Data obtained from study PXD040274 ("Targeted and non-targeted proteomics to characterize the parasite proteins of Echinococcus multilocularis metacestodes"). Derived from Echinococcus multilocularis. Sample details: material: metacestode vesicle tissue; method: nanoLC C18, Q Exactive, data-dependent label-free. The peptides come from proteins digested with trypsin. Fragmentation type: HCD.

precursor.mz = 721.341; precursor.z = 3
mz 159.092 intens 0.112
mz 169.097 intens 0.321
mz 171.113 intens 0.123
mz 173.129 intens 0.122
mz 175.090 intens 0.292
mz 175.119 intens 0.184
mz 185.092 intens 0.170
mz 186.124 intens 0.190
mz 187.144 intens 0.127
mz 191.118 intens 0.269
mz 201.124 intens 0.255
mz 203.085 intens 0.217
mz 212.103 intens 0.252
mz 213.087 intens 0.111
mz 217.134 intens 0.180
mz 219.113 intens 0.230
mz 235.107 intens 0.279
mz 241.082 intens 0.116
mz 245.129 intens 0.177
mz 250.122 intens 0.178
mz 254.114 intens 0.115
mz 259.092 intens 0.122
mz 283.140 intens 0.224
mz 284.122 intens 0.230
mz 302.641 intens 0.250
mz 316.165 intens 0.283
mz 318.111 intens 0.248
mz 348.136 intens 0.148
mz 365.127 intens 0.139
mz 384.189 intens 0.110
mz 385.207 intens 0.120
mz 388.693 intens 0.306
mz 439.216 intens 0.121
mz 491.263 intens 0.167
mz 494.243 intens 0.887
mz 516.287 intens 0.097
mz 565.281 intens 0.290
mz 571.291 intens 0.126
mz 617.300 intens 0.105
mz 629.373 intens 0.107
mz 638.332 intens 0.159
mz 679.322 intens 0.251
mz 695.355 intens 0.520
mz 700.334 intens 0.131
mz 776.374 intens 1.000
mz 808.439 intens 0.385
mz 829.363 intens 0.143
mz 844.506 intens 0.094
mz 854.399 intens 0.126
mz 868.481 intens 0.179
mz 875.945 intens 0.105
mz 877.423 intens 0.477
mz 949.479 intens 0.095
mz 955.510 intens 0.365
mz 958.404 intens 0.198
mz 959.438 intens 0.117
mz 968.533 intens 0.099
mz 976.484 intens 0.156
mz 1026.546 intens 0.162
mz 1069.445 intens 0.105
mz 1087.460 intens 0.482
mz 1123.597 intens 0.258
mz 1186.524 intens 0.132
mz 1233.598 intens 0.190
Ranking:
#1 SPSLWEEEEVVTPNAPFCK | 99%
Modified residues: none; Elemental formula: C97H144N22O32S; Calculated monoisotopic mass: 2161.0038 Da; Cleavages seen: 14 of 18; Order not fixed by the main ion series: S1-P2, S3-L4, P16-F17, C18-K19
Peak annotations:
m/z 250.122: y2
m/z 494.243: y4
m/z 565.281: y5
m/z 283.140: y5++
m/z 679.322: y6
m/z 776.374: y7
m/z 388.693: y7++
m/z 877.423: y8
m/z 439.216: y8++
m/z 976.484: y9
m/z 185.092: b2
m/z 385.207: b4
m/z 571.291: b5
m/z 700.334: b6
m/z 829.363: b7
m/z 958.404: b8
m/z 1087.460: b9
m/z 1186.524: b10
m/z 254.114: b3-H2O
m/z 1069.445: b9-H2O
m/z 169.097: AP internal
m/z 173.129: SL-CO internal
m/z 201.124: SL internal
m/z 212.103: PN internal
m/z 217.134: PF-CO internal
m/z 241.082: EE-H2O internal
m/z 245.129: PF internal
m/z 259.092: EE internal
m/z 316.165: APF internal
m/z 348.136: PFC internal
m/z 384.189: TPNA internal
m/z 159.092: imm W